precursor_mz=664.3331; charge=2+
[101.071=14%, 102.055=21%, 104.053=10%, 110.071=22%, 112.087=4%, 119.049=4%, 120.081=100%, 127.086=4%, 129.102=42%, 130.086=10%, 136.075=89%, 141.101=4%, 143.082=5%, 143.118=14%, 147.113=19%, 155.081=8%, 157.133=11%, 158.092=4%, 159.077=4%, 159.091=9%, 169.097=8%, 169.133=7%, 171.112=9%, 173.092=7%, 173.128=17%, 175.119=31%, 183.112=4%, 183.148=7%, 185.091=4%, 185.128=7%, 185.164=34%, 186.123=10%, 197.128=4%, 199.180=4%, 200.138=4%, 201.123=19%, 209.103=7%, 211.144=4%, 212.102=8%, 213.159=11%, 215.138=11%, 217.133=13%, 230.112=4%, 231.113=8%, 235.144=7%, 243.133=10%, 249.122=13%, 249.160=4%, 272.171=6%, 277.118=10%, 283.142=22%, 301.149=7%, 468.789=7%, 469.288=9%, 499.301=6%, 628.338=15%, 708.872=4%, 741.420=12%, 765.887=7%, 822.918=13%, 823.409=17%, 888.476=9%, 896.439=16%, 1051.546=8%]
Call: EFYFLELNPR, probability 0.90
Modifications: none | Mass error: -6.9 ppm
Peak identities: 102.055 -> a1+, 112.087 -> immonium R-NH3, 120.081 -> immonium F, 136.075 -> immonium Y, 158.092 -> y1-NH3+, 175.119 -> y1+, 249.122 -> a2+, 272.171 -> y2+, 277.118 -> b2+, 499.301 -> y4+, 628.338 -> y5+, 741.420 -> y6+, 888.476 -> y7+, 1051.546 -> y8+

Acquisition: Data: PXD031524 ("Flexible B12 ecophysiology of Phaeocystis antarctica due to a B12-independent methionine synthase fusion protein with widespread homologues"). Organism: Phaeocystis antarctica. Digestion protease: trypsin. What were the spectra measured on? Q Exactive.